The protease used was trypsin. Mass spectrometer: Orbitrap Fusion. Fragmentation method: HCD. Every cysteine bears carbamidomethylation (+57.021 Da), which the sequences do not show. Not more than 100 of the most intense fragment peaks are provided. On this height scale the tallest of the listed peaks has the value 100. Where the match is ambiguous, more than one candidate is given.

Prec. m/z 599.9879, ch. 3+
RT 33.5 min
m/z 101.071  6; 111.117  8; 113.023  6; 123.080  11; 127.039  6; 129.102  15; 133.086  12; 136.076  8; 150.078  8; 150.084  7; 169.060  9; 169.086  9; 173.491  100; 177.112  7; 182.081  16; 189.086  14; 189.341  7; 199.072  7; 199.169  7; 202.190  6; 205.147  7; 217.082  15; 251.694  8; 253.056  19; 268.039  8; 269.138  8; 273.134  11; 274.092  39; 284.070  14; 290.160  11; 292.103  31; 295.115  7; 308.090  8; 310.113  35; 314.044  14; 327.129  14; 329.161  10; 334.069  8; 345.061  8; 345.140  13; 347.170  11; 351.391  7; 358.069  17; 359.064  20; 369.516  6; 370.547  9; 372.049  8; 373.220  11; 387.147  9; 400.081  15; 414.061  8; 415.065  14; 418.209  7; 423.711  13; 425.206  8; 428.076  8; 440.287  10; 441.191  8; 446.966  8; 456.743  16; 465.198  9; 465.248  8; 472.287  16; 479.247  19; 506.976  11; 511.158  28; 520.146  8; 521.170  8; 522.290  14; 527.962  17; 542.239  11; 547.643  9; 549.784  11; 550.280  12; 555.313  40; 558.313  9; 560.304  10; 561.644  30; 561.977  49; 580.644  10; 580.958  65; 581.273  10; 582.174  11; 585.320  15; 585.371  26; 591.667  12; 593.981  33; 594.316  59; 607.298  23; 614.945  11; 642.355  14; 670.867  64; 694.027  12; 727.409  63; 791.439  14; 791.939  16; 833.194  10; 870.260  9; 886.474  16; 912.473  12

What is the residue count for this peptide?
It has 16 residues.

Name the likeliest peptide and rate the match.
DTQLGSRKPDDLPLSR [secure]

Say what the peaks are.
101.071 imm Q; 189.086 a2+; 199.072 b2-H2O+; 217.082 b2+; 327.129 b3-H2O+; 345.140 b3+; 456.743 y8++; 472.287 y4+; 527.962 y14+++; 549.784 b10++; 561.644 y15+++; 561.977 y15+++ M+1; 585.371 y5+; 593.981 p-H2O+++; 594.316 p-NH3+++; 607.298 b11++; 642.355 y11++; 670.867 y12++; 727.409 y13++; 791.439 y14++; 791.939 y14++ M+1; 886.474 b8+; 912.473 y8+